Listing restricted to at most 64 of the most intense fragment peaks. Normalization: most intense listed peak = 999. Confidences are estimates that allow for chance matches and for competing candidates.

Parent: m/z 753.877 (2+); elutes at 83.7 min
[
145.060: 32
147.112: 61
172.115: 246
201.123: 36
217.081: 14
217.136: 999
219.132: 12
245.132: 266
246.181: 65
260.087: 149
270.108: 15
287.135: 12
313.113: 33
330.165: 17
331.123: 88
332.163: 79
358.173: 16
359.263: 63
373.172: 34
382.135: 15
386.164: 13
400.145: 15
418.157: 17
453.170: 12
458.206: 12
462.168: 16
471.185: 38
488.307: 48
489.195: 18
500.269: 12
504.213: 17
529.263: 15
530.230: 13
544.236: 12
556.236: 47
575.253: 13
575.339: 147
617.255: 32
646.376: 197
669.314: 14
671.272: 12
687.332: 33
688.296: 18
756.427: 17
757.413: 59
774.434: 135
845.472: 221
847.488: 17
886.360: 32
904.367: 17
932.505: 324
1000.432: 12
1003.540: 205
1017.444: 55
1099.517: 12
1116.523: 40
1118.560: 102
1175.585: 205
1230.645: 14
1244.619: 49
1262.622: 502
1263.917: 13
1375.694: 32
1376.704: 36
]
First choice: MLSGDASAQASELVK
Probability: 99%
Close rivals: none found
Mods: none
Calculated mass: 1505.7396 Da
Share of listed intensity explained: 83%
Cleavages seen: 14 of 14
From protein: Electron transfer flavoprotein subunit beta (B9G79_00050, A0A1Z3N3K9)
Taxon: Bdellovibrio bacteriovorus
Order taken from the database: none
Explained peaks: y1 at 147.112 | y2 at 246.181 | y3 at 359.263 | y4 at 488.307 | y5 at 575.339 | y6 at 646.376 | y7 at 774.434 | y8 at 845.472 | y9 at 932.505 | y10 at 1003.540 | y11 at 1118.560 | y12 at 1175.585 | y13 at 1262.622 | y14 at 1375.694 | b2 at 245.132 | b3 at 332.163 | b5 at 504.213 | b6 at 575.253 | y7-H2O at 756.427 | y7-NH3 at 757.413 | y13-H2O at 1244.619 | a2 at 217.136 | internal SG at 145.060 | internal LS at 201.123 | internal SE at 217.081 | internal SGD at 260.087 | internal SAQ at 287.135 | internal SEL at 330.165 | internal SGDA at 331.123 | internal ASAQ at 358.173 | internal LSGD at 373.172 | y14 13C at 1376.704

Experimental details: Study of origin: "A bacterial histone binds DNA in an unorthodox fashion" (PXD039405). Sample conditions: organism: Bdellovibrio bacteriovorus; material: cells; extract: whole cell extract; method: Q Exactive, HCD, 120 min gradient. Proteins were digested with trypsin. The fragmentation method was HCD.